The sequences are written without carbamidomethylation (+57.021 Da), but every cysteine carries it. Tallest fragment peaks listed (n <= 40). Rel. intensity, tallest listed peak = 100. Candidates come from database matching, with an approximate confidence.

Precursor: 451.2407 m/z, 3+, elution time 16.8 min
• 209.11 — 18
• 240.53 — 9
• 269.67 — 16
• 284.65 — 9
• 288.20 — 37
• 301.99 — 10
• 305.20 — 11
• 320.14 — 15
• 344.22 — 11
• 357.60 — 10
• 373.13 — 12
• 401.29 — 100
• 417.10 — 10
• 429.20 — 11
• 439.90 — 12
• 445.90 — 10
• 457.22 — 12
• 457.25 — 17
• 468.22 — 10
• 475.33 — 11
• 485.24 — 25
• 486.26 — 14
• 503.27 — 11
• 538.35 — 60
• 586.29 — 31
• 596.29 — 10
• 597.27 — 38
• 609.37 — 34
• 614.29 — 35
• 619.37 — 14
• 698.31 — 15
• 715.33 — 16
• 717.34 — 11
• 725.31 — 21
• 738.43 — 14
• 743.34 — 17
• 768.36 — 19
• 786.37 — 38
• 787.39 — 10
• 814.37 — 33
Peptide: QREAEEAHIIR (confidence 0.99)
Bond coverage: 6 of 10; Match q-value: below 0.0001; Species: Caulobacter vibrioides; Measured neutral mass: 1350.700 Da; Residues whose order the peaks leave open: Q1-A4, I10-R11
What each peak is: {"y2": 288.20, "y3": 401.29, "y4": 538.35, "y4++": 269.67, "y5": 609.37, "y5++": 305.20, "y6": 738.43, "b4": 485.24, "b5": 614.29, "b6": 743.34, "b7": 814.37, "b4-NH3": 468.22, "b5-H2O": 596.29, "b5-NH3": 597.27, "b6-H2O": 725.31, "a4": 457.25, "a5": 586.29, "a6": 715.33, "internal AH": 209.11}

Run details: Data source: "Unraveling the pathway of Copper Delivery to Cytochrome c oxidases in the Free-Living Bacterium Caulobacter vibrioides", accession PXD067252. Sampled organism(s): Caulobacter vibrioides NA1000. Sample details: strain: NA1000; material: whole cells. Enzyme: trypsin. Instrument used: timsTOF Pro.